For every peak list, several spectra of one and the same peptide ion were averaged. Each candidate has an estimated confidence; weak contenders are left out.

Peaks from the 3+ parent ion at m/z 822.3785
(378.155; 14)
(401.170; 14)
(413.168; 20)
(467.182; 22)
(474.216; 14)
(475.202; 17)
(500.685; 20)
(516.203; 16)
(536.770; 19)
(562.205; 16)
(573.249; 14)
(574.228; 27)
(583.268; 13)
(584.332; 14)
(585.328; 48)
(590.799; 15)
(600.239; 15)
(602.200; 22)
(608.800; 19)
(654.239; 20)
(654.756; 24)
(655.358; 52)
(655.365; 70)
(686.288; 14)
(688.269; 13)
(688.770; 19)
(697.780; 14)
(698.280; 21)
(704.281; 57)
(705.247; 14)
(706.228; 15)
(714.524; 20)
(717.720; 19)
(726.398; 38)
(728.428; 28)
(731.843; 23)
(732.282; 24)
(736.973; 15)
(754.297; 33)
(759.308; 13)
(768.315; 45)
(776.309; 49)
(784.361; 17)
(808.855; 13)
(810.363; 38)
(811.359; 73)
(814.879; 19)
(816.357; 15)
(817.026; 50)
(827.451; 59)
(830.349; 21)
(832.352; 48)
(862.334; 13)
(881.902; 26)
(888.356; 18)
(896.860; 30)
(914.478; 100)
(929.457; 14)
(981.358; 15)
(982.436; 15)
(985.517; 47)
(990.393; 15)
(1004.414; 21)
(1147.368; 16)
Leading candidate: QSQSAAMQN(deam)GTSGGSSASTAAPVSGPK
Estimated confidence: strong
Modifications: deamidation on N9 | Molecular formula: C97H161N31O42S | Calculated monoisotopic mass: 2464.1136 Da | Backbone bonds with an ion: 13 of 26
Fragment assignments:
(378.155; 14) = ?
(401.170; 14) = ?
(413.168; 20) = b4-H2O
(467.182; 22) = ?
(474.216; 14) = ?
(475.202; 17) = ?
(500.685; 20) = ?
(516.203; 16) = ?
(536.770; 19) = y12++
(562.205; 16) = ?
(573.249; 14) = b6
(574.228; 27) = ?
(583.268; 13) = ?
(584.332; 14) = y6
(585.328; 48) = ?
(590.799; 15) = ?
(600.239; 15) = ?
(602.200; 22) = ?
(608.800; 19) = y14++
(654.239; 20) = ?
(654.756; 24) = ?
(655.358; 52) = ?
(655.365; 70) = y7
(686.288; 14) = b7-H2O
(688.269; 13) = ?
(688.770; 19) = ?
(697.780; 14) = ?
(698.280; 21) = ?
(704.281; 57) = b7
(705.247; 14) = ?
(706.228; 15) = ?
(714.524; 20) = ?
(717.720; 19) = ?
(726.398; 38) = y8
(728.428; 28) = ?
(731.843; 23) = ?
(732.282; 24) = ?
(736.973; 15) = ?
(754.297; 33) = ?
(759.308; 13) = ?
(768.315; 45) = ?
(776.309; 49) = ?
(784.361; 17) = ?
(808.855; 13) = y19-NH3++
(810.363; 38) = ?
(811.359; 73) = ?
(814.879; 19) = ?
(816.357; 15) = prec-H2O+++
(817.026; 50) = ?
(827.451; 59) = y9
(830.349; 21) = ?
(832.352; 48) = b8
(862.334; 13) = ?
(881.902; 26) = ?
(888.356; 18) = ?
(896.860; 30) = ?
(914.478; 100) = y10
(929.457; 14) = ?
(981.358; 15) = ?
(982.436; 15) = y22++
(985.517; 47) = y11
(990.393; 15) = ?
(1004.414; 21) = b10
(1147.368; 16) = ?

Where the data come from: Sampled organism(s): Zea mays. Ions fragmented via CID.